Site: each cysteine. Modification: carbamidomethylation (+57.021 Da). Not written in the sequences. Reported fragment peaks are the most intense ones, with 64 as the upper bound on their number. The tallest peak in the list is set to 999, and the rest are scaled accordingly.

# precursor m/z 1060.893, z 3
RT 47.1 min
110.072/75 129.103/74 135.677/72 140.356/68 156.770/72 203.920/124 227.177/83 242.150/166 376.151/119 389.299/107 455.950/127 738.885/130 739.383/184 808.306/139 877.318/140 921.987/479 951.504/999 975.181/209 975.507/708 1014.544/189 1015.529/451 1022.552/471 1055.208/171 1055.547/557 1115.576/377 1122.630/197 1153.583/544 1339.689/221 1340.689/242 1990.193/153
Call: KEPAWRPSGIPEKDLHSVMAPYFLQQR
Est. probability: 60%
Competing matches: another sequence or form, 40%
Ion assignments:
| m/z | ion |
|---|---|
| 110.072 | H immonium |
| 242.150 | int LQ |
| 738.885 | y12++ |
| 739.383 | y12++ isotope |
| 951.504 | y7 |
| 975.181 | y25+++ |
| 975.507 | y25+++ isotope |
| 1014.544 | b18++ |
| 1022.552 | y8 |
| 1055.208 | precursor-NH3+++ |
| 1055.547 | precursor-NH3+++ isotope |
| 1115.576 | b20++ |
| 1153.583 | y9 |
| 1339.689 | y11 |
| 1340.689 | y11 isotope |

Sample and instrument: The origin of the sample is Homo sapiens. Proteins were proteolysed with trypsin. The peptide ions were fragmented by HCD.